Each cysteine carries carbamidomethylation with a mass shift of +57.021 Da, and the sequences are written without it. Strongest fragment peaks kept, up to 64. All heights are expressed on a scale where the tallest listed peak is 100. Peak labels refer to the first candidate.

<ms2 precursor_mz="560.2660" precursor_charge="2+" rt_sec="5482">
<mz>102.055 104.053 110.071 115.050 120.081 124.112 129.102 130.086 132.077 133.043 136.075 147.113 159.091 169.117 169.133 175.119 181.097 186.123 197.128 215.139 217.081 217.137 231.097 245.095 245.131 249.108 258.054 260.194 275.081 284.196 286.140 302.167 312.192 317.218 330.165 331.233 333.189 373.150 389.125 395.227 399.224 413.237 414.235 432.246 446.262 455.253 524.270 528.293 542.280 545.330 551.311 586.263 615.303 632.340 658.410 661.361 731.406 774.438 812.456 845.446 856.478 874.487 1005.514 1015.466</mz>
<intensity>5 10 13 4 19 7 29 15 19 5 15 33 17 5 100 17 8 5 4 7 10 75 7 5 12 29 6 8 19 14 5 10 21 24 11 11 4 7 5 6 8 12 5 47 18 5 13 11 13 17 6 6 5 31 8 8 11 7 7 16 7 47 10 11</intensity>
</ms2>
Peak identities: y1 (147.113), y2 (260.194), y3 (331.233), y4 (446.262), y5 (632.340), y6 (731.406), y7 (845.446), b2 (275.081), b3 (389.125), y1-H2O (129.102), y1-NH3 (130.086), b2-NH3 (258.054), internal WDA (373.150), immonium C(cam) (133.043), immonium W (159.091)
Possible identities:
  NCNVWDALK | 0.99
Modified residues: only the fixed ones
Formula: C48H74N14O15S
Error: -0.4 ppm
Share of listed intensity explained: 24%
From protein: Guanine nucleotide-binding protein G(I)/G(S)/G(T) subunit beta-1 (Gnb1, P62874)
Protein's organism: Mus musculus
Observed mass: 1118.517 Da

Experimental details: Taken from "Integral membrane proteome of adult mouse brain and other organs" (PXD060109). The sample was taken from Mus musculus. Conditions of this sample: genotype: wild type; material: spleen; extract: integral membrane fraction (carbonate-extracted); time: adult. For digestion, trypsin was used.